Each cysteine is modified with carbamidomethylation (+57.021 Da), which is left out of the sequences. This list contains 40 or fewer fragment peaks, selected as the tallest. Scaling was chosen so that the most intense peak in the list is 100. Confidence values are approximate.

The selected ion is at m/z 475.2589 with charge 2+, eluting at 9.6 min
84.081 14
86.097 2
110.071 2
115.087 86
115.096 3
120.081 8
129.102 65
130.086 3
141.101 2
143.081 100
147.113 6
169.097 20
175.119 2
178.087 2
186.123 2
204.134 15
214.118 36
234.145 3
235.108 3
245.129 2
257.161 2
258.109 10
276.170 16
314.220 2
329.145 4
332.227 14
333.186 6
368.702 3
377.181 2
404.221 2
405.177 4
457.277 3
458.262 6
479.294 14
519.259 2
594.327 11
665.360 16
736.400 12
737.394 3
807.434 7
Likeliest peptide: AAAAADFKGK
Probability: 99%
Molecular formula: C42H68N12O13
Mass error: +0.4 ppm
Backbone bonds with an ion: 8 of 9
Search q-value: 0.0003
From protein: Probable cytosol aminopeptidase (pepA, A0A1I7NWD3)
Residues: 48-57
Peak annotations:
- 147.113: y1
- 204.134: y2
- 332.227: y3
- 479.294: y4
- 594.327: y5
- 665.360: y6
- 333.186: y6(2+)
- 736.400: y7
- 368.702: y7(2+)
- 807.434: y8
- 404.221: y8(2+)
- 143.081: b2
- 214.118: b3
- 129.102: y1-H2O
- 130.086: y1-NH3
- 314.220: y3-H2O
- 115.087: a2
- 186.123: a3
- 258.109: int(AAD)
- 276.170: int(FK)
- 329.145: int(AAAD)
- 405.177: int(AADF)
- 84.081: K-NH3 immonium
- 120.081: F immonium

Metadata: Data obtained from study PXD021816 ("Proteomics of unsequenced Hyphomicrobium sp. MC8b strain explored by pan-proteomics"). Source organism: Hyphomicrobium sp. MC8b. Sample details: strain: MC8b; material: cells; medium: mineral minimal medium; time: exponential phase; genome: PRJEB40967. The proteins underwent trypsin digestion. The measurements were made on Q Exactive HF.